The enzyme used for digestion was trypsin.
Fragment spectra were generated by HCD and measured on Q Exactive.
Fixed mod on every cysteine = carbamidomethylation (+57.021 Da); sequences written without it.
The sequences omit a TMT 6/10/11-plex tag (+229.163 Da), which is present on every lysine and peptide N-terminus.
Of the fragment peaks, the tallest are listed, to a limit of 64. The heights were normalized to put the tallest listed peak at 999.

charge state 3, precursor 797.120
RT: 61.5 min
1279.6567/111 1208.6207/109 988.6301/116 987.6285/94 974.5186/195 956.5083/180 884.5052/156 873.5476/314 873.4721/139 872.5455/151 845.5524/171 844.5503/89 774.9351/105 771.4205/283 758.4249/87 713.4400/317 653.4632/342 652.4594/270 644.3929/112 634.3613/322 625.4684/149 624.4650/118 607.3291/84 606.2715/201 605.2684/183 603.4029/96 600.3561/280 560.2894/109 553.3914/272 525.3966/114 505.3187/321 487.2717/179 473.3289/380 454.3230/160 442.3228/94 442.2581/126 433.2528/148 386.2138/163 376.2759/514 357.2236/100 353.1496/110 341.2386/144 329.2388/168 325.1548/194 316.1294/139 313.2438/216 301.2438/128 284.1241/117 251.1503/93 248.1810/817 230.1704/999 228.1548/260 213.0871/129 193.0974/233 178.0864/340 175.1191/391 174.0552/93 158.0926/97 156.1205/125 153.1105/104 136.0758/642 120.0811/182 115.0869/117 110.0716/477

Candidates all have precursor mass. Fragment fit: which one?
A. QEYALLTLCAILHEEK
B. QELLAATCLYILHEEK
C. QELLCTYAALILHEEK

Option C: QELLCTYAALILHEEK. Looking at matched b and y ions, we get 7 for A, 9 for B and 13 for C.

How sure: fairly high, 90%
Peak identities:
mz,ion
230.1704,intact tag
136.0758,imm(Y)
376.2759,y1
110.0716,imm(H)
634.3613,y3
505.3187,y2
713.4400,b4
771.4205,y4
600.3561,b3
974.5186,b6
956.5083,b6-18
487.2717,b2
386.2138,y4^2
884.5052,y5
873.4721,b5
1279.6567,b9
1208.6207,b8